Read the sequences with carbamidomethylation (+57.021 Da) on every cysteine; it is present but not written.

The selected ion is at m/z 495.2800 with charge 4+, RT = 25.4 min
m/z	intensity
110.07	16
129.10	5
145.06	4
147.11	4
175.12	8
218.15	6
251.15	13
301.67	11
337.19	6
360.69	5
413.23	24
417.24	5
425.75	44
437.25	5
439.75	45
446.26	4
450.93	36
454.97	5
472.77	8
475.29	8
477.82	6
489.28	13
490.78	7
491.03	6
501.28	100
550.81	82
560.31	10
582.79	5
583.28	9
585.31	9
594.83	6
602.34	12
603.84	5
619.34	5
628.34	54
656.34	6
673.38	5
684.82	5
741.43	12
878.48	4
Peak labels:
* 501.28 = y10²⁺
* 550.81 = y11²⁺
* 628.34 = b5
* 439.75 = b7²⁺
* 450.93 = y13³⁺
* 413.23 = y12³⁺
* 110.07 = immonium H
* 489.28 = b8²⁺
* 251.15 = internal-LH
* 741.43 = b6
* 602.34 = y5
* 301.67 = y5²⁺
* 585.31 = y5-NH3
* 175.12 = y1
* 472.77 = y9²⁺
* 490.78 = prec-H2O⁴⁺
* 491.03 = prec-NH3⁴⁺
* 594.83 = b11-H2O²⁺
* 337.19 = y6²⁺
* 673.38 = y6
* 603.84 = b11²⁺
* 437.25 = y8²⁺
* 619.34 = y12²⁺
* 878.48 = b7
Proposed peptide: KRVEDLHVGATVAPSSRR
Assignment confidence: 0.99
Other candidates: -
Modified residues: none
Elemental formula: C83H144N30O26
Calculated monoisotopic mass: 1977.0868 Da
Error: +2.1 ppm
Explained intensity: 79%
Backbone bonds with an ion: 10 of 17
Source protein: Plasma serine protease inhibitor (SERPINA5, P05154)
Organism: Homo sapiens
Neutral mass: 1977.091 Da
Order not shown by the fragments: K1-D5, P14-R17

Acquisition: Source species: Homo sapiens. Protease: trypsin. Fragmentation mode: HCD.